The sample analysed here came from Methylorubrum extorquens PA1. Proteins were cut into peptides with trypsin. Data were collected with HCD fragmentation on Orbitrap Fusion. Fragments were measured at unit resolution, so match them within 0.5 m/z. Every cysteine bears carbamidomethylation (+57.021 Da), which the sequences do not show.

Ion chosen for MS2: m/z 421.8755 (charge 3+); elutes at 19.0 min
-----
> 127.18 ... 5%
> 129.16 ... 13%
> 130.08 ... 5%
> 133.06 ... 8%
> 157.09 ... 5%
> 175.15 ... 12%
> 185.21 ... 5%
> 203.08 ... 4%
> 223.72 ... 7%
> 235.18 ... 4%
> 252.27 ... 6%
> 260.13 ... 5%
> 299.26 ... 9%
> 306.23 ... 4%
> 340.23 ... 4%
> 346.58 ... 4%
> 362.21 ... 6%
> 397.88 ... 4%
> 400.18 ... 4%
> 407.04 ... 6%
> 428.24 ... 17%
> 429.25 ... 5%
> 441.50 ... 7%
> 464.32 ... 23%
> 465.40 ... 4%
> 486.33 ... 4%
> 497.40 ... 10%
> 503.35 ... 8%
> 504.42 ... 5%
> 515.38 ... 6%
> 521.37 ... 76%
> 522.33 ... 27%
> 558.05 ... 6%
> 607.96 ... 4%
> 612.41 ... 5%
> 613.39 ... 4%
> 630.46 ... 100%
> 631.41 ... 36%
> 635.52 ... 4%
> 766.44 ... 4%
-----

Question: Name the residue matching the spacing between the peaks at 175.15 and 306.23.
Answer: Gap 131.08: methionine (M), residue mass 131.04.

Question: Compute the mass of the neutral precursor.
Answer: 1262.605 Da, found by subtracting 1.00728 from the m/z and multiplying the difference by 3.

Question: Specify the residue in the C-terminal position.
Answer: R = arginine.

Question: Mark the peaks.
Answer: 175.15 -> y1 | 306.23 -> y2 | 464.32 -> y4 | 521.37 -> y5 | 299.26 -> b3 | 428.24 -> b4 | 515.38 -> b5 | 630.46 -> b6 | 503.35 -> y5-H2O | 497.40 -> b5-H2O | 129.16 -> a1 | 465.40 -> y4 13C | 522.33 -> y5 13C | 631.41 -> b6 13C

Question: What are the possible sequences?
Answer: RAAESDLGGTMR
Confidence in the match: 0.99
Alternatives: none close

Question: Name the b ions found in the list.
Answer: b3, b4, b5 and b6.

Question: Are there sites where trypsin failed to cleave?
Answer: 1 found, after R1.

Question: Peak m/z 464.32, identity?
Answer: m/z 464.32: y4, the last 4 residues (GTMR), charge 1+.